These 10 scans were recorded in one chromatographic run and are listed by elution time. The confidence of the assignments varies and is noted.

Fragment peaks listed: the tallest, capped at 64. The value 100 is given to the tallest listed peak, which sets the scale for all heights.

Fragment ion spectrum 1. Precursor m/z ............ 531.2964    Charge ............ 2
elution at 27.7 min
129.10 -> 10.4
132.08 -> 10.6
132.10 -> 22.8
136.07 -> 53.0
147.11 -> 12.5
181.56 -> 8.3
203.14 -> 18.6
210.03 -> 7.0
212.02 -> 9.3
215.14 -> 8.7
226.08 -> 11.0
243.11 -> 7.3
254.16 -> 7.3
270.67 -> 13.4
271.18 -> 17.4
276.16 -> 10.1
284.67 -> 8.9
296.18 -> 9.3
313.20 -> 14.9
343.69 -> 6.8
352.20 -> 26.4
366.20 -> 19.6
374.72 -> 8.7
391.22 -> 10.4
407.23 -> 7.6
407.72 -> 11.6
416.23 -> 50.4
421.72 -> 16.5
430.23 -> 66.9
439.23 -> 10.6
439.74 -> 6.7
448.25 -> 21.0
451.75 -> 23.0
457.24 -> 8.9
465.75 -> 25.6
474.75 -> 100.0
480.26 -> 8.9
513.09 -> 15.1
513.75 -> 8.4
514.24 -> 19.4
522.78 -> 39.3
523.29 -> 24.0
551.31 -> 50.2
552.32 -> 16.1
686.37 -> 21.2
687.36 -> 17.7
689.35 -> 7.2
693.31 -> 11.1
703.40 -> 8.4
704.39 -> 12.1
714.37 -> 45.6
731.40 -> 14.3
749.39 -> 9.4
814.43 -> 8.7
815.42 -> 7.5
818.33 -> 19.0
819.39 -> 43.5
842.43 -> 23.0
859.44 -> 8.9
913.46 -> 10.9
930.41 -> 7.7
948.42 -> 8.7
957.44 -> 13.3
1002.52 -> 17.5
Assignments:
132.10,y(1) +L
203.14,y(2) +A
749.39,y(7)
284.67,b(5)++
731.40,b(6) +Y
366.20,b(6)++
859.44,b(7) +Q
430.23,b(7)++
465.75,b(8)++ +A
296.18,b(2)-NH3
480.26,b(4)-NH3
551.31,b(5)-NH3
276.16,b(5)-NH3++
714.37,b(6)-NH3
842.43,b(7)-NH3
421.72,b(7)-NH3++
913.46,b(8)-NH3
457.24,b(8)-NH3++
703.40,a(6)
522.78,p-NH3++
136.07,imm. Y
Leading candidate: RRPSAYQAL
Reliability: very strong
Other possibilities: none
Mods: none
Matched intensity: 41%
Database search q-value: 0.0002
Residues the ladder does not order: P3-A5

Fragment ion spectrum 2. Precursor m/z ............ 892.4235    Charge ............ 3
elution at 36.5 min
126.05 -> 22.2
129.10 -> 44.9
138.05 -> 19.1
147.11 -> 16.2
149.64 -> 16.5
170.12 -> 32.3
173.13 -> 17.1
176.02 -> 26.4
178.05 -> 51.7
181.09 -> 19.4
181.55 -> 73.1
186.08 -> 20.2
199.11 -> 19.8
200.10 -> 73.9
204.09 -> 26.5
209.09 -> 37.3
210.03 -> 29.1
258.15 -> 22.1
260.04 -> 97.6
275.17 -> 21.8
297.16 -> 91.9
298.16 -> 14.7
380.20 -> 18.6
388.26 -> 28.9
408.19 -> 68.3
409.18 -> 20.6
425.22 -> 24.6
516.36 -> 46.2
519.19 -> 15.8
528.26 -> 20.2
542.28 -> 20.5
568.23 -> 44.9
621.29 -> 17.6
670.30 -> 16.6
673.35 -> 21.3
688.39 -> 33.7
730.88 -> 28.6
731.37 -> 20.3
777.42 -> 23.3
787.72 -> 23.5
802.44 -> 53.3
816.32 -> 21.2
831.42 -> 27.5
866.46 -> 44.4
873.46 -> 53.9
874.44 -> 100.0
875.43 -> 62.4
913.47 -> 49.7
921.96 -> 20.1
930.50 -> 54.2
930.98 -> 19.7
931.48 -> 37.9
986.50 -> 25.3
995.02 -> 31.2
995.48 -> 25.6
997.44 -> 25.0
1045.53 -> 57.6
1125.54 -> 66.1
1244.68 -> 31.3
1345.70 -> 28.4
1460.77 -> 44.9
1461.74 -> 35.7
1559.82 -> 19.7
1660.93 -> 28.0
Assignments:
147.11,y(1) +K
275.17,y(2) +Q
388.26,y(3) +L
516.36,y(4) +K
688.39,y(6) +GD
802.44,y(7) +N
930.50,y(8) +Q
1244.68,y(11) +NSL
1345.70,y(12) +T
673.35,y(12)++
730.88,y(13)++ +D
1559.82,y(14) +V
866.46,y(16)++ +AT
1045.53,y(19)++ +TEQ
1125.54,y(20)++ +C[Carbamidomethyl]
816.32,b(7)
129.10,y(1)-H2O
258.15,y(2)-NH3
913.47,y(8)-NH3
921.96,y(17)-NH3++
986.50,y(18)-NH3++
209.09,b(2)-H2O
408.19,b(4)-H2O
199.11,a(2)
297.16,PAQ internal
519.19,QC[Carbamidomethyl]TE internal
Leading candidate: EPAQC[Carbamidomethyl]TEQATVDTNSLQNGDKLQK
Reliability: very strong
Other possibilities: none
Mods: carbamidomethylation on C5
Matched intensity: 43%
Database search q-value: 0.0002
Residues the ladder does not order: E1-Q4, T6-E7, A9-T10, N14-L16, G19-D20

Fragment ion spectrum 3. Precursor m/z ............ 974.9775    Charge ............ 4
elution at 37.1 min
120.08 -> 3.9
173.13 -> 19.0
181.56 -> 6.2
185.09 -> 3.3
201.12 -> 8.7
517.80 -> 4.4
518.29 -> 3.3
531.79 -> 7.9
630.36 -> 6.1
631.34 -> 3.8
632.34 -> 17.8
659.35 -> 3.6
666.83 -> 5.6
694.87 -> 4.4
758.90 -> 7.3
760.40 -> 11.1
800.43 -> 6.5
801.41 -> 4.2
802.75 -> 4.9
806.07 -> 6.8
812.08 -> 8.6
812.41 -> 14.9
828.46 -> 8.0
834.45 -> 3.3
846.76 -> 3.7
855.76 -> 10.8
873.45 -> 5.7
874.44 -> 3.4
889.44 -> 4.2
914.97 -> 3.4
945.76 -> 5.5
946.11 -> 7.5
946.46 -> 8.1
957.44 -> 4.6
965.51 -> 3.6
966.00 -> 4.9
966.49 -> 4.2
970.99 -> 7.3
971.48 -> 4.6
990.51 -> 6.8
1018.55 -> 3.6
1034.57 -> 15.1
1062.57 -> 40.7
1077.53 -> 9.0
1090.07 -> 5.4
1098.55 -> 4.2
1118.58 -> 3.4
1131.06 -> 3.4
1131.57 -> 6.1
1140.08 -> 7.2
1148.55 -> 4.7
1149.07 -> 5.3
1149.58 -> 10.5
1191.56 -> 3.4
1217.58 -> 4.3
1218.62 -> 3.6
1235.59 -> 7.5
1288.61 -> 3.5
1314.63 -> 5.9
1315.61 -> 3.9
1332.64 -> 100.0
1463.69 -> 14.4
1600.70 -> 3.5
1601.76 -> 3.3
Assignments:
632.34,y(6)
760.40,y(7) +Q
889.44,y(8) +E
1077.53,y(10) +ST
1148.55,y(11) +A
1235.59,y(12) +S
1332.64,y(13) +P
666.83,y(13)++
1463.69,y(14) +M
945.76,y(27)+++
201.12,b(2) +TV
630.36,b(6)
828.46,b(8) +PT
1062.57,b(10) +PH
531.79,b(10)++
659.35,b(13)++ +PTG
694.87,b(14)++ +A
758.90,b(15)++ +Q
873.45,b(17)++ +TQ
1098.55,b(21)++
1149.07,b(22)++ +T
812.08,b(23)+++ +H
855.76,b(24)+++ +M
1217.58,y(12)-H2O
1314.63,y(13)-H2O
1315.61,y(13)-NH3
914.97,b(18)-H2O++
965.51,b(19)-H2O++
966.00,b(19)-NH3++
1140.08,b(22)-H2O++
173.13,a(2)
185.09,PS internal
120.08,imm. F
812.41,b(23)+++ isotope
1149.58,b(22)++ isotope
Leading candidate: TVATTRPTPHPTGAQTQTTFTTHMPSASTEQPTATSR
Reliability: very strong
Other possibilities: none
Mods: none
Matched intensity: 72%
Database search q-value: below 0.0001
Residues the ladder does not order: T1-V2, A3-R6, P7-T8, P9-H10, P11-G13, T16-Q17, T18-T21, S28-T29, P32-R37

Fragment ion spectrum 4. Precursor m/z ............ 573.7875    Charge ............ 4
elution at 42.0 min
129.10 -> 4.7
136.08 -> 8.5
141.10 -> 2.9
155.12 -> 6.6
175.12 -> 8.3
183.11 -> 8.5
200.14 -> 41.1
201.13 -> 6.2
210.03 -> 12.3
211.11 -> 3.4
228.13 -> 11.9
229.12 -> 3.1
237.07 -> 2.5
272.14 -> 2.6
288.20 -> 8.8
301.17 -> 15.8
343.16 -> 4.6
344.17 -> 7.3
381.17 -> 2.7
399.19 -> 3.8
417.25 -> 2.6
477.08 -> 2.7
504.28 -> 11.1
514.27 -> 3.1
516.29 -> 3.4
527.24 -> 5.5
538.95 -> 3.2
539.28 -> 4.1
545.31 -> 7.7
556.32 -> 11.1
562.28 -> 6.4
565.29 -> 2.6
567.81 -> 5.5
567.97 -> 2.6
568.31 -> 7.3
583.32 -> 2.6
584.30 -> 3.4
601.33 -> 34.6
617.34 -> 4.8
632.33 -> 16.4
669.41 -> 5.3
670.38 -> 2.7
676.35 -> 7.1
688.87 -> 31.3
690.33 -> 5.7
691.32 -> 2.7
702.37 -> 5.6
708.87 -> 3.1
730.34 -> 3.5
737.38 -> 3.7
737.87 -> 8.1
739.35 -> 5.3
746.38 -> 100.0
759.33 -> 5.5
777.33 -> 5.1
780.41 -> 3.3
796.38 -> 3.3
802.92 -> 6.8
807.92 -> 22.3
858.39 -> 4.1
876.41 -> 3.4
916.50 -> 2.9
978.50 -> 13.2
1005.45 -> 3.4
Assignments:
175.12,y(1) +R
288.20,y(2) +L
417.25,y(3) +E
504.28,y(4) +S
601.33,y(5) +P
301.17,y(5)++
702.37,y(6) +T
916.50,y(8) +TL
708.87,y(13)++
527.24,b(4)
777.33,b(6) +YS
876.41,b(7) +V
1005.45,b(8) +E
739.35,b(13)++
583.32,y(5)-H2O
584.30,y(5)-NH3
514.27,y(9)-H2O++
381.17,b(3)-H2O
759.33,b(6)-H2O
858.39,b(7)-H2O
730.34,b(13)-H2O++
136.08,imm. Y
Leading candidate: NFHQYSVEGGKETLTPSELR
Reliability: very strong
Other possibilities: none
Mods: none
Matched intensity: 26%
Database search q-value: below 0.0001
Residues the ladder does not order: N1-Q4, Y5-S6, G9-E12
Probably co-isolated: NLDIERPTYTNLNR/3 at m/z 573.63, with b(2) 228.13, b(3) 343.16, y(4) 516.29, y(5) 617.34, y(6) 780.41, y(8) 978.50

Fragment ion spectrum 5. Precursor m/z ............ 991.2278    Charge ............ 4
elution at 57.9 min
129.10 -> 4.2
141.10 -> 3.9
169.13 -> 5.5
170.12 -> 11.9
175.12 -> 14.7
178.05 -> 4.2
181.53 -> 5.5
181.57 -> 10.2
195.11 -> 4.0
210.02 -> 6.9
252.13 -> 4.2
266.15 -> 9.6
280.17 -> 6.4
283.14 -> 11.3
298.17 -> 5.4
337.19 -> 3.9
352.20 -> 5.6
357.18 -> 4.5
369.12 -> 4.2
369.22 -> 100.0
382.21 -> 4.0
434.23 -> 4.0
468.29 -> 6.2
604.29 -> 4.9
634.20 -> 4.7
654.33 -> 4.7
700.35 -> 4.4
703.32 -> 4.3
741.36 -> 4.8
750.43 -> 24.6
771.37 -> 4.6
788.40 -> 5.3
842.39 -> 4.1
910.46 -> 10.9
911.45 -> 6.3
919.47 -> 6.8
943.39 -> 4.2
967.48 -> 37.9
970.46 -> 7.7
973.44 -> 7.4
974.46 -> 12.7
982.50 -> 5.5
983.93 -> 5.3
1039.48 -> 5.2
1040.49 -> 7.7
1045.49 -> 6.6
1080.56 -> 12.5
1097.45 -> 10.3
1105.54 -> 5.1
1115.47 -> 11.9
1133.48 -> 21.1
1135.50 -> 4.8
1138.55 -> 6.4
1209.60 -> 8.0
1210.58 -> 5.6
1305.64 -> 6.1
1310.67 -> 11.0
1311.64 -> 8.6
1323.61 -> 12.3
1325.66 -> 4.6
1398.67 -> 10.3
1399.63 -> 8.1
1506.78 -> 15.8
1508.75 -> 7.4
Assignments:
175.12,y(1) +R
369.22,y(3) +PP
468.29,y(4) +V
750.43,y(7) +PNA
910.46,y(8) +C[Carbamidomethyl]
967.48,y(9) +G
1080.56,y(10) +L
1209.60,y(11) +E
1310.67,y(12) +T
1506.78,y(14) +PV
634.20,b(6)
1133.48,b(11)
352.20,y(3)-NH3
1115.47,b(11)-H2O
129.10,a(2)
266.15,PPA internal
280.17,PSI-H2O internal
283.14,PNA internal
298.17,PSI internal
337.19,PAPA internal
357.18,PATS internal
382.21,PNAV internal
Leading candidate: GVDSDC[Carbamidomethyl]PSTTLPPAPATSPSISTSEPVTELGC[Carbamidomethyl]PNAVPPR
Reliability: strong
Other possibilities: none
Mods: carbamidomethylation on C6 and carbamidomethylation on C32
Matched intensity: 56%
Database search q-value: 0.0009
Residues the ladder does not order: G1-C6, P7-L11, P12-E25, P26-V27, P33-A35

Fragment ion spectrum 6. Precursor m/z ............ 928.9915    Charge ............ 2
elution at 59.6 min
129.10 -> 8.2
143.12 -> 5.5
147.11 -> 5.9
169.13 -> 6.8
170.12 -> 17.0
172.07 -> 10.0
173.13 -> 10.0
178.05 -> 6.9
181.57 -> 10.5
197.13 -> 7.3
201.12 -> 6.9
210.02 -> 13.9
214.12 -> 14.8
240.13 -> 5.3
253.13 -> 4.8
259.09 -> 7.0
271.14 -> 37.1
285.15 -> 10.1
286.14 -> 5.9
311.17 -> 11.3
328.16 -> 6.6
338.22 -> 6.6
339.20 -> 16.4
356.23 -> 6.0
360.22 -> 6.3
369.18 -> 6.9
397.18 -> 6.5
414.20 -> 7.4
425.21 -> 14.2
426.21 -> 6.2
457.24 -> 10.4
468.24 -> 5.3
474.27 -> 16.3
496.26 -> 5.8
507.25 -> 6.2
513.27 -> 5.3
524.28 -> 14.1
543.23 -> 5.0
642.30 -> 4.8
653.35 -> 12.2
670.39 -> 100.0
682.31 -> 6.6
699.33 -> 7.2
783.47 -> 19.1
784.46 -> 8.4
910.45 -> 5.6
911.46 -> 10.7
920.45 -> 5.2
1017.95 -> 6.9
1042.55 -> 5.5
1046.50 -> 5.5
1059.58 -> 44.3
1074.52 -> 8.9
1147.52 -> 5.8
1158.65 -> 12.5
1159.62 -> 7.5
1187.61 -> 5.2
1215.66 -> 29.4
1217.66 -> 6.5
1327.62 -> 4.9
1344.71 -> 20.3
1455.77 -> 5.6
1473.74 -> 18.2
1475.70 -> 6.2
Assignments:
147.11,y(1) +K
360.22,y(3) +NV
474.27,y(4) +N
670.39,y(6) +PV
783.47,y(7) +L
1059.58,y(9) +EF
1158.65,y(10) +V
1215.66,y(11) +G
1344.71,y(12) +E
1473.74,y(13) +E
214.12,b(2) +VN
271.14,b(3) +G
513.27,b(5) +LE
642.30,b(6) +E
699.33,b(7) +G
1074.52,b(10) +VEF
1187.61,b(11) +L
129.10,y(1)-H2O
457.24,y(4)-NH3
653.35,y(6)-NH3
1042.55,y(9)-NH3
1455.77,y(13)-H2O
253.13,b(3)-H2O
682.31,b(7)-NH3
169.13,PV-CO internal
172.07,NG internal
197.13,PV internal
259.09,EE internal
285.15,NGL internal
311.17,PVN internal
328.16,VNN internal
425.21,PVNN internal
524.28,PVNNV internal
Leading candidate: VNGLEEGVEFLPVNNVK
Reliability: very strong
Other possibilities: none
Mods: none
Matched intensity: 68%
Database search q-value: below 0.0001
Residues the ladder does not order: V1-N2, E9-F10, P12-V13, N15-V16

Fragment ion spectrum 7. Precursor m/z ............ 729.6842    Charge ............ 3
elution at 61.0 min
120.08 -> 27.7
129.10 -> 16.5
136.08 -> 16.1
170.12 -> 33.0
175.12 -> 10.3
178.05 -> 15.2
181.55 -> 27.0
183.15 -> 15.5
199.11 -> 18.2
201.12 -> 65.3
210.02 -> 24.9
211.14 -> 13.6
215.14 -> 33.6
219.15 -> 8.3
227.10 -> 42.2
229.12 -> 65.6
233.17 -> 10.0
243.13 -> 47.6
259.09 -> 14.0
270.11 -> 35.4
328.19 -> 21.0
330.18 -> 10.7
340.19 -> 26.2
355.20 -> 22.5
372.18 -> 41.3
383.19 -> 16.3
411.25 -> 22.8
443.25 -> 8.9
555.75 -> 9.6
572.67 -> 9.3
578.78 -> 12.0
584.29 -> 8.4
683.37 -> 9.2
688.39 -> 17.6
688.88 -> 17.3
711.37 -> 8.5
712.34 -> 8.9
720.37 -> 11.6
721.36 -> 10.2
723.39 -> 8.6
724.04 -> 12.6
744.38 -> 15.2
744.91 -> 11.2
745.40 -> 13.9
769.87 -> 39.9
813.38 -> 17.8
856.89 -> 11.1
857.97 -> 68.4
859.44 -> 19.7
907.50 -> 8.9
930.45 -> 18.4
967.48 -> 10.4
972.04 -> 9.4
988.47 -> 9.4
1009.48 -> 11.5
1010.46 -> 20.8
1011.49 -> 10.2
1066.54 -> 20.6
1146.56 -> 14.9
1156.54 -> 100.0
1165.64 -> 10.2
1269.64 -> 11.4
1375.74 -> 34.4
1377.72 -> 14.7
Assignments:
175.12,y(1) +R
411.25,y(3) +HV
744.38,y(6) +FAD
1156.54,y(10)
578.78,y(10)++
1269.64,y(11) +I
769.87,y(14)++ +PGD
813.38,y(15)++ +S
856.89,y(16)++ +S
229.12,b(2) +DL
328.19,b(3) +V
712.34,y(13)-H2O++
201.12,a(2)
270.11,PGD internal
383.19,PGDI internal
120.08,imm. F
Leading candidate: DLVFSSPGDIPAEDFADHVR
Reliability: very strong
Other possibilities: none
Mods: none
Matched intensity: 35%
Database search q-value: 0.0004
Residues the ladder does not order: D1-L2, P7-D9, P11-D14, F15-D17, H18-V19
Probably co-isolated: IEEVPELPLVVEDKVEGYK/3 at m/z 729.06, with b(2) 243.13, b(3) 372.18, y(8) 967.48, y(9) 1066.54, y(12) 1375.74

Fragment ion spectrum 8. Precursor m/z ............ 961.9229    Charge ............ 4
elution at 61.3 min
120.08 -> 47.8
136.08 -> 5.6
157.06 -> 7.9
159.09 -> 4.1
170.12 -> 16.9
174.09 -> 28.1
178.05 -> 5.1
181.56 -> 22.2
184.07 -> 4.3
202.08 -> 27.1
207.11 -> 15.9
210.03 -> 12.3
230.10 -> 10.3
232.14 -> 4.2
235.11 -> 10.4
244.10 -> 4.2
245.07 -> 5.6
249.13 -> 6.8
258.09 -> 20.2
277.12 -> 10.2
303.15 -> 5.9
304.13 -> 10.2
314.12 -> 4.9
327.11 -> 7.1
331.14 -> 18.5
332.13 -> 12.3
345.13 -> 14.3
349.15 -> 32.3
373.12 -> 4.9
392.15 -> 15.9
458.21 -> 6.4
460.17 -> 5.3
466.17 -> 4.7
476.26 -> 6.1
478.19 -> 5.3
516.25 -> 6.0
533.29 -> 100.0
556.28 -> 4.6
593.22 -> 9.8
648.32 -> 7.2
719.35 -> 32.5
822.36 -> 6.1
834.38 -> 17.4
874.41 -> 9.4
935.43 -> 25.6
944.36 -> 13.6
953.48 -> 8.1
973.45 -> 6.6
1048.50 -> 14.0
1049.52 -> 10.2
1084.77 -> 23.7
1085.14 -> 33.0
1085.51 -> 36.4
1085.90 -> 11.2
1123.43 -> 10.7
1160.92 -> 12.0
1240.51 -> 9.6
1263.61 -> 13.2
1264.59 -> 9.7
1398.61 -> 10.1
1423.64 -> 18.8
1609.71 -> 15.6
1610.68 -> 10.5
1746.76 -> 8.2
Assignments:
232.14,y(2) +GR
476.26,y(4) +PF
533.29,y(5) +G
648.32,y(6) +D
719.35,y(7) +A
834.38,y(8) +D
935.43,y(9) +T
1048.50,y(10) +L
1263.61,y(12) +SQ
1423.64,y(13) +C[Carbamidomethyl]
1609.71,y(14) +W
1746.76,y(15) +H
973.45,y(17)++ +AQ
202.08,b(2) +NS
349.15,b(3) +F
478.19,b(4) +E
593.22,b(5) +D
516.25,y(5)-NH3
184.07,b(2)-H2O
331.14,b(3)-H2O
174.09,a(2)
207.11,SF-CO internal
235.11,SF internal
249.13,FE-CO internal
258.09,PC[Carbamidomethyl] internal
277.12,FE internal
327.11,PC[Carbamidomethyl]S-H2O internal
345.13,PC[Carbamidomethyl]S internal
373.12,DPC[Carbamidomethyl] internal
392.15,FED internal
458.21,PC[Carbamidomethyl]SL internal
120.08,imm. F
136.08,imm. Y
159.09,imm. W
Leading candidate: NSFEDPC[Carbamidomethyl]SLSVENEKYAQHWC[Carbamidomethyl]SQLTDADGPFGR
Reliability: very strong
Other possibilities: none
Mods: carbamidomethylation on C7 and carbamidomethylation on C21
Matched intensity: 62%
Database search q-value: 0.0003
Residues the ladder does not order: N1-S2, P6-Y16, A17-Q18, S22-Q23, P30-F31, G32-R33

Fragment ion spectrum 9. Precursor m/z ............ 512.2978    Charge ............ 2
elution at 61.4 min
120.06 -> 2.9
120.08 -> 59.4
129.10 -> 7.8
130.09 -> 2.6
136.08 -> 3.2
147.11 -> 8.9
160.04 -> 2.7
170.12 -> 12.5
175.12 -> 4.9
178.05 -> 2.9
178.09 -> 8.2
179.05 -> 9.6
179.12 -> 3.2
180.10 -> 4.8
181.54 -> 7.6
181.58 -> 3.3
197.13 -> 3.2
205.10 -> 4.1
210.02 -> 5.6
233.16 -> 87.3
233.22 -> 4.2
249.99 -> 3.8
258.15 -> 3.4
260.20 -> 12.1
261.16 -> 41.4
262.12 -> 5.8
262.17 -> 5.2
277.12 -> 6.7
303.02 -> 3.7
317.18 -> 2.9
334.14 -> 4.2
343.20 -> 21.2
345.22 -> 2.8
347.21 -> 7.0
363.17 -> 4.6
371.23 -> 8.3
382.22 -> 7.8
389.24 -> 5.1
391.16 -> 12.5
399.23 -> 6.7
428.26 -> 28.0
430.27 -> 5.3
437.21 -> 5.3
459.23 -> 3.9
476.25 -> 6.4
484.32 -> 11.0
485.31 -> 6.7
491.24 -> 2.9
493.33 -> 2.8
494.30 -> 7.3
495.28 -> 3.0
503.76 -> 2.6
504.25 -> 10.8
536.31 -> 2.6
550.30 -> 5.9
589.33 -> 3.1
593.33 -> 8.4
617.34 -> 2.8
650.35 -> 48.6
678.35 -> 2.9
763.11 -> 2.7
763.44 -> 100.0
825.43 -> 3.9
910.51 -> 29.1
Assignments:
147.11,y(1) +K
260.20,y(2) +L
389.24,y(3) +E
536.31,y(4) +F
593.33,y(5) +G
650.35,y(6) +G
763.44,y(7) +L
382.22,y(7)++
910.51,y(8) +F
261.16,b(2) +IF
129.10,y(1)-H2O
130.09,y(1)-NH3
371.23,y(3)-H2O
617.34,b(6)-H2O
233.16,a(2)
205.10,GF internal
262.12,GGF internal
277.12,FE internal
391.16,GGFE internal
120.08,imm. F
Leading candidate: IFLGGFELK
Reliability: very strong
Other possibilities: none
Mods: none
Matched intensity: 64%
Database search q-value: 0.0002
Residues the ladder does not order: none

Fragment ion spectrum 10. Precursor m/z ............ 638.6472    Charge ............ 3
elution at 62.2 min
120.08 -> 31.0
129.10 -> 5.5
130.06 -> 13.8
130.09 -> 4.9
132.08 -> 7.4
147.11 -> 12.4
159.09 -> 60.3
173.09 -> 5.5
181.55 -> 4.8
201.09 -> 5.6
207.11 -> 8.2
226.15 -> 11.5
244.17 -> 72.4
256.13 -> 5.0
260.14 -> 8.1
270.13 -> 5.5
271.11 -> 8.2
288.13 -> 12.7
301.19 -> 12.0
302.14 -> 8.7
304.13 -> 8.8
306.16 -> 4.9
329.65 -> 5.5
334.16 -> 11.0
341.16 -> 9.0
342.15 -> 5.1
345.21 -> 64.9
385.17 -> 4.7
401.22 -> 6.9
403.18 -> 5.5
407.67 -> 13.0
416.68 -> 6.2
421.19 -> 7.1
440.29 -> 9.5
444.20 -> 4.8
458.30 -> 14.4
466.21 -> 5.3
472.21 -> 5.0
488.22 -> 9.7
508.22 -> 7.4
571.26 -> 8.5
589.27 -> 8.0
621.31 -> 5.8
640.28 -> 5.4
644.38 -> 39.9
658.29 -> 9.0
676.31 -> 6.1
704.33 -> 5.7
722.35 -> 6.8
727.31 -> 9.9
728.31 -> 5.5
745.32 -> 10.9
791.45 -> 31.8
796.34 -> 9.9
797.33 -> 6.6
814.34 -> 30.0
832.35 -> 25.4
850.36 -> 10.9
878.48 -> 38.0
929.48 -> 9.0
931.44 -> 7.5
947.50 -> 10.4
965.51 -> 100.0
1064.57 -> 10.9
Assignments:
147.11,y(1) +K
832.35,b(6)
416.68,b(6)++
931.44,b(7) +V
466.21,b(7)++
727.31,b(12)++
129.10,y(1)-H2O
130.09,y(1)-NH3
1064.57,y(10)-H2O
814.34,b(6)-H2O
407.67,b(6)-H2O++
159.09,imm. W
Leading candidate: C[Carbamidomethyl]WEKVEVSSNPHRASK
Reliability: weak
Other possibilities: none

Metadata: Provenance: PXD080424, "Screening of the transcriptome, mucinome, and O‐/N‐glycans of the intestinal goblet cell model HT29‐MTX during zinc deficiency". This sample is of Homo sapiens origin. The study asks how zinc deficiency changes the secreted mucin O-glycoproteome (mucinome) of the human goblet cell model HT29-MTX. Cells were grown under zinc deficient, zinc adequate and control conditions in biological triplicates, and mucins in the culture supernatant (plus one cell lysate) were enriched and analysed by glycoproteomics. The protein sample was treated with trypsin for digestion. The fragmentation method was HCD, and the measurements were made on Orbitrap Eclipse.